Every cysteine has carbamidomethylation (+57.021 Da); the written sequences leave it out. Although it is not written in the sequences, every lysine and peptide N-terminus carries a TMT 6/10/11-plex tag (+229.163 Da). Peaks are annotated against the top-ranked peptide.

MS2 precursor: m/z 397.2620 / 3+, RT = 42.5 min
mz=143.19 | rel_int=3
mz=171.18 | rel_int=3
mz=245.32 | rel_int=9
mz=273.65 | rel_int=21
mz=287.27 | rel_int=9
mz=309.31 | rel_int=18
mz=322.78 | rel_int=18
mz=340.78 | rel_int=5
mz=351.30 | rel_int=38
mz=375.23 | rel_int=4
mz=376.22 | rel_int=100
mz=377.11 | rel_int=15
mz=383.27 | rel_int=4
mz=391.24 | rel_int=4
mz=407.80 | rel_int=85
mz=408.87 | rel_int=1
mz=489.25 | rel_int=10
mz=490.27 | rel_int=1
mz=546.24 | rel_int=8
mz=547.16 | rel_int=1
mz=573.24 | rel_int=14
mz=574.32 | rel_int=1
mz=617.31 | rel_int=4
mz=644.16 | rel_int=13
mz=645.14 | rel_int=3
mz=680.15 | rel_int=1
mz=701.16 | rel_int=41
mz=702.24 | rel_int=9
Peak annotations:
y1+	376.22
y2+	489.25
y2++	245.32
y3+	546.24
y3++	273.65
b4+	644.16
b4++	322.78
b5+	701.16
b5++	351.30
b6++	407.80
prec-H2O+++	391.24
y1+ isotope	377.11
y2+ isotope	490.27
y3+ isotope	547.16
b4+ isotope	645.14
b5+ isotope	702.24
Putative IDs:
1. MIGLGLK - 50%
2. FGIPGLK - 10%
Another sequence also explains some of the peaks.

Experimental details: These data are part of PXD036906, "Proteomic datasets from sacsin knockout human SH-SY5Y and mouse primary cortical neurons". In terms of species, the sample is from Mus musculus. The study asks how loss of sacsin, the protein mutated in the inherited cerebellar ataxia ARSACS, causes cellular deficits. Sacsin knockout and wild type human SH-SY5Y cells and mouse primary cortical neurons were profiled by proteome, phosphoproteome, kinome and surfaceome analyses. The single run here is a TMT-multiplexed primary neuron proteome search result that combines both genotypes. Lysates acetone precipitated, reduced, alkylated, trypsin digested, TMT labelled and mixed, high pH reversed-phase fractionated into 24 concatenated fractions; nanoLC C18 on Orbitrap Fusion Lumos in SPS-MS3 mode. Proteolytic enzyme: trypsin. Which fragmentation method? CID. Fragment m/z values are accurate only to about 0.5.